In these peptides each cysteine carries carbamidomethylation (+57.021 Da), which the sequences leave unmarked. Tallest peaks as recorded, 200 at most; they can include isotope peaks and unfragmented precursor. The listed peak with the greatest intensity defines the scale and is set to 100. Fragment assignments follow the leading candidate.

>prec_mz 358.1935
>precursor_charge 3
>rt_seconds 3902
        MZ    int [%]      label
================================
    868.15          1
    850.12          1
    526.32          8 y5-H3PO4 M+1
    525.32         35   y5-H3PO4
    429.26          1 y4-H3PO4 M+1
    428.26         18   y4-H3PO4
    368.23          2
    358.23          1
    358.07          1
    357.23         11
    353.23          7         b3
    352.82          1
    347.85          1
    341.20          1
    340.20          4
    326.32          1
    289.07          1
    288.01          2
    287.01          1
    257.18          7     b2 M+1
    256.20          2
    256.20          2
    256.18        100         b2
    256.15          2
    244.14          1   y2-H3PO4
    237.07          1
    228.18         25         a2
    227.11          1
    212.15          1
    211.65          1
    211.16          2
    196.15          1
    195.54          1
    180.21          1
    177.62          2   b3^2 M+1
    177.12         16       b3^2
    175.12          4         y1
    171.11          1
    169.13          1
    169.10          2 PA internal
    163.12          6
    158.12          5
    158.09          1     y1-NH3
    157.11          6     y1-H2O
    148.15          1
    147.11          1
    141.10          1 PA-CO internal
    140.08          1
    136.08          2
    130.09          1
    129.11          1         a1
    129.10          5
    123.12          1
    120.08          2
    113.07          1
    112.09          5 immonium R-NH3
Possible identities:
  RVPPPALS[+79.9663]R: 99%
PTMs: phosphorylation on S8
Molecular formula: C44H78N15O14P
Calculated mass: 1071.5590 Da
Mass error: -0.3 ppm
Backbone bonds with an ion: 3 of 8
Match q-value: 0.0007
From protein: Eukaryotic translation initiation factor 3 subunit A (EIF3A, Q14152)
Protein's organism: Homo sapiens
Order not shown by the fragments: R1-V2, P4-S8

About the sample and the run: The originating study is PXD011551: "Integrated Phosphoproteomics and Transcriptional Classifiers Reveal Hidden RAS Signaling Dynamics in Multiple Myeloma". Species sampled: Homo sapiens. Conditions of this sample: health: multiple myeloma; strain: MM.1S; extract: phosphopeptide enrichment (Fe3+-IMAC). Digestion: trypsin. Instrument and fragmentation method: Q Exactive Plus, HCD.